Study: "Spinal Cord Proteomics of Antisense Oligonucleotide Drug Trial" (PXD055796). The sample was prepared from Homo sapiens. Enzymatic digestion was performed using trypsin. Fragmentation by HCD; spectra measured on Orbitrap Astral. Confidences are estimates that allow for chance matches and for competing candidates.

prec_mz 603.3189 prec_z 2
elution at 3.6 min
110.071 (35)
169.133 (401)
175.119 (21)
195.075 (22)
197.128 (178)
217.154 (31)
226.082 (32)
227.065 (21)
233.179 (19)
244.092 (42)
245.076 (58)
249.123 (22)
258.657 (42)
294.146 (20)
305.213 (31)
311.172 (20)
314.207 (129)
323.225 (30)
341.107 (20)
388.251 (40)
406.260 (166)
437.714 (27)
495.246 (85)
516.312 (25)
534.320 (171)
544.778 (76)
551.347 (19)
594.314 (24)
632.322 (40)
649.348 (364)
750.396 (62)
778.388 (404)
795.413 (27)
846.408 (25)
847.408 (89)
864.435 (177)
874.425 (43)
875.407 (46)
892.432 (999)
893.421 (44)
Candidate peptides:
  [TMTpro]-TQDENPVV - confident
PTMs: a TMTpro tag on the N-terminus; Formula: C45[13C]7H85N11[15N]2O19; Precursor mass error: -2.3 ppm; Intensity explained: 83%; Bond coverage: 6 of 7; Protein's organism: Homo sapiens; Precursor neutral mass: 1204.623 Da
Matched peaks: 169.13 (int(PV-CO)), 197.13 (int(PV)), 217.15 (y2), 227.07 (int(DE-H2O)), 244.09 (int(QD)), 245.08 (int(DE)), 305.21 (intact tag), 311.17 (int(NPV)), 314.21 (y3), 406.26 (b1), 516.31 (b2-H2O), 534.32 (b2), 594.31 (precursor-H2O++), 632.32 (b3-NH3), 649.35 (b3), 750.40 (a4), 778.39 (b4), 864.44 (a5), 874.43 (b5-H2O), 875.41 (b5-NH3), 892.43 (b5)